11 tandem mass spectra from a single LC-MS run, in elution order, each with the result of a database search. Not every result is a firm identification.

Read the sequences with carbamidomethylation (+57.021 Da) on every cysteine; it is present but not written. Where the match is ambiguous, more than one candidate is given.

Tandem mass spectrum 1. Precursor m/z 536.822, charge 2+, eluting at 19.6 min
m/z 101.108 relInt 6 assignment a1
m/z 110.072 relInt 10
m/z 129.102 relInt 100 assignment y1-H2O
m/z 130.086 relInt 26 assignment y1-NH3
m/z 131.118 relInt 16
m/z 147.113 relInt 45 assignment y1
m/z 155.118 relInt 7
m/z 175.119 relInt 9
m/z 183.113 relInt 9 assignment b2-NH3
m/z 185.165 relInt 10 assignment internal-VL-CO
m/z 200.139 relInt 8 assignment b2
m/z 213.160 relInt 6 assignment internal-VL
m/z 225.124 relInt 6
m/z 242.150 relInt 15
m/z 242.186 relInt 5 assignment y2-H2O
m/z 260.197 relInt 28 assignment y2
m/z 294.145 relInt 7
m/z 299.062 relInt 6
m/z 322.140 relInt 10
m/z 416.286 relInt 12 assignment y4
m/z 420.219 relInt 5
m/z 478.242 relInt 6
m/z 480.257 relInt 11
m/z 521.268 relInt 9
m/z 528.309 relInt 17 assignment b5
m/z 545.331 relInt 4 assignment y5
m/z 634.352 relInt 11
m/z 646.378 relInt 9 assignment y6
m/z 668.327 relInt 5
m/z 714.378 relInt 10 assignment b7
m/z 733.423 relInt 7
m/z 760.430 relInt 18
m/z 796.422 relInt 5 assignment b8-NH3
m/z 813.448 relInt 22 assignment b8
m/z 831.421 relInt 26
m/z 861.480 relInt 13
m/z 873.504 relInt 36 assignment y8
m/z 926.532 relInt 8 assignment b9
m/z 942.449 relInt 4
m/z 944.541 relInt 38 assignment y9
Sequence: KALNTEGVLK - confident, 99%

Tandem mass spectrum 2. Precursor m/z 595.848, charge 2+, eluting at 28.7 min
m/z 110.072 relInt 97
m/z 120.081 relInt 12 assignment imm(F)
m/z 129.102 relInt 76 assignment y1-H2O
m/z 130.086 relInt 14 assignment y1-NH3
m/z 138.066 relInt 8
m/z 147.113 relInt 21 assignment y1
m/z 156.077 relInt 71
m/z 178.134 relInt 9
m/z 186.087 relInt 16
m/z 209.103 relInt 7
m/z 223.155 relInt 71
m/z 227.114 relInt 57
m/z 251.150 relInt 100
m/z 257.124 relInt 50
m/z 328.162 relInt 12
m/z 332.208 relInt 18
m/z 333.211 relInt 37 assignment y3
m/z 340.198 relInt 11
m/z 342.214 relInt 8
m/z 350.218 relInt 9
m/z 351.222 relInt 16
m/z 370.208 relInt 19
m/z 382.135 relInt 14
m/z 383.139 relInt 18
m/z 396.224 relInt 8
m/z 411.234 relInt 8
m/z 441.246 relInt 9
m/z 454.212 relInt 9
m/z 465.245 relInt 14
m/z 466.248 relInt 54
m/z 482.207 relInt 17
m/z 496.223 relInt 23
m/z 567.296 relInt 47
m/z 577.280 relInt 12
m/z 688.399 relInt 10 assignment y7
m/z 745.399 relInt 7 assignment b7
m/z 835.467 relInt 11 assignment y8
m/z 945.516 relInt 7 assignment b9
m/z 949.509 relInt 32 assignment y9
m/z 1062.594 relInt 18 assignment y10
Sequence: KLNFNAGLSVK - confident, 99%

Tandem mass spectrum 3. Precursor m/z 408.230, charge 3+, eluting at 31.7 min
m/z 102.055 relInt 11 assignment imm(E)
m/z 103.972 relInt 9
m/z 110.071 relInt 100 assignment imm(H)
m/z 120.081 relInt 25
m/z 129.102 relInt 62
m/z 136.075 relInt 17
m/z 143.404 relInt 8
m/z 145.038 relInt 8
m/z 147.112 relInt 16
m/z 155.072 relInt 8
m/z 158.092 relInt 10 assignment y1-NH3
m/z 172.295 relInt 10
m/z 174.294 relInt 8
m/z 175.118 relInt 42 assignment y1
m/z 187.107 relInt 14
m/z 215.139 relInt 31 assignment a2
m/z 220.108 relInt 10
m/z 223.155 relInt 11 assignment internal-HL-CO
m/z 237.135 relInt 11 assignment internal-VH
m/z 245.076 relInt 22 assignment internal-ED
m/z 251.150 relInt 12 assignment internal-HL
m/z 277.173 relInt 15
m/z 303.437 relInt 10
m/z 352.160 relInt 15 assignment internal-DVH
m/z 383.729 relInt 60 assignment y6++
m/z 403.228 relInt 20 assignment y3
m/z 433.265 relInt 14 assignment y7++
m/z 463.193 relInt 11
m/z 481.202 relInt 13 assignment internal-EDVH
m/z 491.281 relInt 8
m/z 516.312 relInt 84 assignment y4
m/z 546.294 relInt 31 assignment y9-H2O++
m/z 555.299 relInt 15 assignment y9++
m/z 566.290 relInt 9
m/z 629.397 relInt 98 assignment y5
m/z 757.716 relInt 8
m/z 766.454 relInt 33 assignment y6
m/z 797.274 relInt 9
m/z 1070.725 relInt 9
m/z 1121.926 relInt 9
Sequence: IEDVHLLVER - confident, 98%

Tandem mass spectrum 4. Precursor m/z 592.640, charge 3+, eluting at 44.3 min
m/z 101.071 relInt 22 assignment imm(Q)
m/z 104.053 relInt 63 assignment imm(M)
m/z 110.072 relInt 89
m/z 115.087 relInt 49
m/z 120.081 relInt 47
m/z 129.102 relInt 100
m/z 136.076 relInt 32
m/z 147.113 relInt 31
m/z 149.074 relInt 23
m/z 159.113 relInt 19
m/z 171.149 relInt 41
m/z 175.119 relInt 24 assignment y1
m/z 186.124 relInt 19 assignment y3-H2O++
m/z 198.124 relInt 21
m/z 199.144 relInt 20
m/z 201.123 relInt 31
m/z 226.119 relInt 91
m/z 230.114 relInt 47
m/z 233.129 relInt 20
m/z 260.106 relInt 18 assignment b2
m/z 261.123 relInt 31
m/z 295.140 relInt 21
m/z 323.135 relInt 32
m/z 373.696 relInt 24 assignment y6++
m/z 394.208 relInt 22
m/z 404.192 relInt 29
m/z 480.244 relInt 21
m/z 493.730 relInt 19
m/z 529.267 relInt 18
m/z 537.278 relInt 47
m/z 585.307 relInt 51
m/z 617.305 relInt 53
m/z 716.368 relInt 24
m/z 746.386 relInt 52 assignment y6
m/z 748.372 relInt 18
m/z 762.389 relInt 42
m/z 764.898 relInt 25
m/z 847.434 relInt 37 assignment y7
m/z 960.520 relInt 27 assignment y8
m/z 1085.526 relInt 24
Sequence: MQDLEAKLTPEMLTR - fairly confident, 90%

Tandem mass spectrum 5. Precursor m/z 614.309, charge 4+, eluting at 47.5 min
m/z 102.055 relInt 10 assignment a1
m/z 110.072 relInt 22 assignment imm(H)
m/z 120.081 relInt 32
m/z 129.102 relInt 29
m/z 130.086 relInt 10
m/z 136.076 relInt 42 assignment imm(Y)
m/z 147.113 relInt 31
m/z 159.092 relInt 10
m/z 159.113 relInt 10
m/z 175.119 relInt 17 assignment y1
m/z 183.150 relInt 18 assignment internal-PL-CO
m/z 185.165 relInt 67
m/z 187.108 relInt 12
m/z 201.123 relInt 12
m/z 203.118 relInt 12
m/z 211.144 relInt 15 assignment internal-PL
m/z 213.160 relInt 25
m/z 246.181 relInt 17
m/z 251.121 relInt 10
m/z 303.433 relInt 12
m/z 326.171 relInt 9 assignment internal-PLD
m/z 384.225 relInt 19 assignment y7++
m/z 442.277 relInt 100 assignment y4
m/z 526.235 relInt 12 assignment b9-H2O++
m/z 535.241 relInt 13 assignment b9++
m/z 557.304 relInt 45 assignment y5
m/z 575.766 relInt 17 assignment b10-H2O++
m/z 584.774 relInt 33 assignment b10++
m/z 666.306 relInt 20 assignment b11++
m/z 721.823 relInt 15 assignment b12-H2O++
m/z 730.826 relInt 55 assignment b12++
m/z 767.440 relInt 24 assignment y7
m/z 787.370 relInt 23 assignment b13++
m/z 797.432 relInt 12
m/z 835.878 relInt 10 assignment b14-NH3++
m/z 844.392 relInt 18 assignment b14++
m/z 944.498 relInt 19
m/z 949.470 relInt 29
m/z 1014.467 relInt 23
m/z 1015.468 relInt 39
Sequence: EGALHREEM[Oxidation]VYELNPLDPLGR - fairly confident, 90%

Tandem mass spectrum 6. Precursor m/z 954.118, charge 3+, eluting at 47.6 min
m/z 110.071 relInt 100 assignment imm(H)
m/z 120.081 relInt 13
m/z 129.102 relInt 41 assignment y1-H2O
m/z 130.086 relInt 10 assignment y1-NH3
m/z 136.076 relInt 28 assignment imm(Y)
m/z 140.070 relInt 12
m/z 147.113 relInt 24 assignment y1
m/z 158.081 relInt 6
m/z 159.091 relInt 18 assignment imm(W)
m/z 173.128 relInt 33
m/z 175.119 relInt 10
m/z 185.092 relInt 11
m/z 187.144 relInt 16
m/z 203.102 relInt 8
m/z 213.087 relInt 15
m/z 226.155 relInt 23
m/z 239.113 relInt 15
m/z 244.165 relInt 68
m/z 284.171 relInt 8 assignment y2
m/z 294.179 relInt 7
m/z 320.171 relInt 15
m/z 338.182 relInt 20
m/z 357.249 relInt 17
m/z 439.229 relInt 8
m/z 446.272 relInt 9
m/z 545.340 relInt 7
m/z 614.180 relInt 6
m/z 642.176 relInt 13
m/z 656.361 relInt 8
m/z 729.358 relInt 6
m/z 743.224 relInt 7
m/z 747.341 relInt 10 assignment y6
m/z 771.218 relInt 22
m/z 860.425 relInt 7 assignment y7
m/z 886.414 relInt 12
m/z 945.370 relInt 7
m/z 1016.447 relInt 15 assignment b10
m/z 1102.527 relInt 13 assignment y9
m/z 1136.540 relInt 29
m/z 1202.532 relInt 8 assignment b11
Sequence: VSDPKSSEADWVTDQLNQINYADHK - fairly confident, 90%

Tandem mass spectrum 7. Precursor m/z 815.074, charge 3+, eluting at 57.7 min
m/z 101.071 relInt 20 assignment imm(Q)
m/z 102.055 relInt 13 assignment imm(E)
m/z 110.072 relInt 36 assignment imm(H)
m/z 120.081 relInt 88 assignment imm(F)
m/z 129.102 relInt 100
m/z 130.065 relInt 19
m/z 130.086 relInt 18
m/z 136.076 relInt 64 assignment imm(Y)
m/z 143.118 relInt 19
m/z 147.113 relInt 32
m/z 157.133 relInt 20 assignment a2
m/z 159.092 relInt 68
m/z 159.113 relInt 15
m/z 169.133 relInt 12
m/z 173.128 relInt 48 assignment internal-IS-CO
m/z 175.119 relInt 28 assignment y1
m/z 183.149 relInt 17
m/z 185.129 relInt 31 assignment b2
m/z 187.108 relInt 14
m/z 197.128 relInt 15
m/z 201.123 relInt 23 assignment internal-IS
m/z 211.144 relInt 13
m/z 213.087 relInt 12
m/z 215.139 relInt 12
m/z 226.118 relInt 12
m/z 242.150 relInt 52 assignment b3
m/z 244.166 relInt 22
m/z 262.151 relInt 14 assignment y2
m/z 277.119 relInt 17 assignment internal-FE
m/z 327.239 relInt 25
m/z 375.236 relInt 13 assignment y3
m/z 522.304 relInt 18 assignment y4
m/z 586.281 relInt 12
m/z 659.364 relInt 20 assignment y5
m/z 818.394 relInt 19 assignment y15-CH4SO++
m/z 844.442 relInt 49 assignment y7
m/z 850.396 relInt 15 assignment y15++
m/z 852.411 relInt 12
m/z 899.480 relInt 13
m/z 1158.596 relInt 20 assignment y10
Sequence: IAGIFELGYSSM[Oxidation]SNIGQHFISR - fairly confident, 90%

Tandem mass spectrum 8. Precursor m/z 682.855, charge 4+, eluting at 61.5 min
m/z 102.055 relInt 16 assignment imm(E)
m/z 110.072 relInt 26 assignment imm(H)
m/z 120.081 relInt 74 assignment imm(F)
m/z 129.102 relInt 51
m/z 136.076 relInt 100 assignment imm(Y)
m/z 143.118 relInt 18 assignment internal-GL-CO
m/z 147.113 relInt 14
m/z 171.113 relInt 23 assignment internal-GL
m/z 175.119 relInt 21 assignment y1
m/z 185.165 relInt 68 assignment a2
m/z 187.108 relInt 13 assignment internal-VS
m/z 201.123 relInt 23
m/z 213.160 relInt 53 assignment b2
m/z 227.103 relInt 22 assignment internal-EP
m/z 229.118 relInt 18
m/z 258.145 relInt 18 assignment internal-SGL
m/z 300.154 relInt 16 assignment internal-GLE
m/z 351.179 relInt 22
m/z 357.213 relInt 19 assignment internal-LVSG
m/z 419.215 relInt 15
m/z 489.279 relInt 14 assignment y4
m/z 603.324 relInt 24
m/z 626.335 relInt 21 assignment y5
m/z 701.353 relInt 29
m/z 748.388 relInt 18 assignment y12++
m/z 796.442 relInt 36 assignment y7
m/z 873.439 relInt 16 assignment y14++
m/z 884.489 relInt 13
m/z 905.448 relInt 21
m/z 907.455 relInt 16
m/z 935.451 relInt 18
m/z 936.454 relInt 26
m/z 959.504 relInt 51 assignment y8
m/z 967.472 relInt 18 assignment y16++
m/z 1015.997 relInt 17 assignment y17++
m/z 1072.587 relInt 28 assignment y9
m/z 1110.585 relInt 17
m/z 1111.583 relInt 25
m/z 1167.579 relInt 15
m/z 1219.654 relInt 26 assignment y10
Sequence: VLVSGLEPSTSYEFFLYGLHEGKR - confident, 99%

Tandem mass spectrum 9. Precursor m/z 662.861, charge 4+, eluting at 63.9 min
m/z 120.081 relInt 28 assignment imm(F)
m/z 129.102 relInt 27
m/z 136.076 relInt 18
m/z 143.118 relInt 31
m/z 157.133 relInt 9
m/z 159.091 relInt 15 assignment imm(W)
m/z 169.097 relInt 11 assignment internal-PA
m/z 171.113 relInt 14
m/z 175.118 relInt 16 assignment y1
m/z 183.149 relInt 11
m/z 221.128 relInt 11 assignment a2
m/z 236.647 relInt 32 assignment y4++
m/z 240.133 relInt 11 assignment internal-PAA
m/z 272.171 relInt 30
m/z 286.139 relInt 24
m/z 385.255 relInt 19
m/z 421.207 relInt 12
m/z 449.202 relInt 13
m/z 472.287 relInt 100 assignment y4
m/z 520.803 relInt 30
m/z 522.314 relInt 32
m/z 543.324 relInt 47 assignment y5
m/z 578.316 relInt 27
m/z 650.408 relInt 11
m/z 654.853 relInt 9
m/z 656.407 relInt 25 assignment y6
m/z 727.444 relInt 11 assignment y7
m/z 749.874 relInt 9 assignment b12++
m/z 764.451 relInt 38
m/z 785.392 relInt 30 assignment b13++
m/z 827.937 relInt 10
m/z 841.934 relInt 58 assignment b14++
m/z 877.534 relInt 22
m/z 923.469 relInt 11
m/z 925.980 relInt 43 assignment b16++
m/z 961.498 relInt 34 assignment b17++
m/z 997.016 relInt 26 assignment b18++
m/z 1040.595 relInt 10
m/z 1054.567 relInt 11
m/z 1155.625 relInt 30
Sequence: TFWLDVSHNRLEALPAAALAPLSR - fairly confident, 90%

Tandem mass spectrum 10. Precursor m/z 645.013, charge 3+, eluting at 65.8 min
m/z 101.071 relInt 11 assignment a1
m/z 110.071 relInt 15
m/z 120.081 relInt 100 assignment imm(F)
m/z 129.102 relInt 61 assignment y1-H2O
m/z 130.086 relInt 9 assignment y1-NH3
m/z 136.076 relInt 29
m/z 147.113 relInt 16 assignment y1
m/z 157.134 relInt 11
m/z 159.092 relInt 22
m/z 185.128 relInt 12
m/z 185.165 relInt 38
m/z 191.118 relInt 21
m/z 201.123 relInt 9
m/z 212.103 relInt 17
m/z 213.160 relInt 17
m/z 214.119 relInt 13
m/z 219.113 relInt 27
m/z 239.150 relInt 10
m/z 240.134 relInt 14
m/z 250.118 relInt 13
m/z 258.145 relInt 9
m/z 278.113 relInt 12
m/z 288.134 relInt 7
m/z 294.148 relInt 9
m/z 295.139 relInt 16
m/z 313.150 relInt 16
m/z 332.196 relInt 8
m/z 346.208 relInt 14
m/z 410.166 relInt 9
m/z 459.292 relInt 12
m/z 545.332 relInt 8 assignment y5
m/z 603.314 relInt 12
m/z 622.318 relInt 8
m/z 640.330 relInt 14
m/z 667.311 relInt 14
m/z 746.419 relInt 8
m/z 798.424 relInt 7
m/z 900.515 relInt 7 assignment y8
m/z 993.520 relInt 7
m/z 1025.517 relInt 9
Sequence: QFLGQMSQLNQLLGEVK - tentative, 60%

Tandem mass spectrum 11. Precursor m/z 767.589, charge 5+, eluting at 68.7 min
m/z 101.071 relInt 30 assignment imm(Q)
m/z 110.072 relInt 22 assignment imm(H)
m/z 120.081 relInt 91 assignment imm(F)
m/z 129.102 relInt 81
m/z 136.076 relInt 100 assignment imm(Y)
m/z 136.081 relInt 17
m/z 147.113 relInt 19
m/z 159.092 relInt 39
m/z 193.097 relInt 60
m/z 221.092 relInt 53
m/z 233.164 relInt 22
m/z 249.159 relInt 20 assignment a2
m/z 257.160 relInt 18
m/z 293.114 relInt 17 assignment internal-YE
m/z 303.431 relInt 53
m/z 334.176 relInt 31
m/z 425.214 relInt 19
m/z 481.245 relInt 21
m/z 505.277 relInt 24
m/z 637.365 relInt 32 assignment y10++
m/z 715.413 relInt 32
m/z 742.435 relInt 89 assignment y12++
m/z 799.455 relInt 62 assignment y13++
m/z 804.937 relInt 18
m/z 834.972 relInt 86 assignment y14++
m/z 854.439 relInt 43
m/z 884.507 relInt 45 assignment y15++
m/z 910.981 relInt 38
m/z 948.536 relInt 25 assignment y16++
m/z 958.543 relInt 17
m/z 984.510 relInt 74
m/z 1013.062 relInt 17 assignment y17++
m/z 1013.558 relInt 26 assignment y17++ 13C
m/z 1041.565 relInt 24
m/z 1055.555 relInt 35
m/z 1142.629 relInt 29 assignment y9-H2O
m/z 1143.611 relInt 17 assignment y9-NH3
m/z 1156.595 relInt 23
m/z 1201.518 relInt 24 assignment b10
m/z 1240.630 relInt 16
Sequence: IYEDHDATQQLQGFYEQVANPLLRDVELLYPR - fairly confident, 90%

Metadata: Protein cleavage by trypsin. Instrument = Q Exactive HF-X.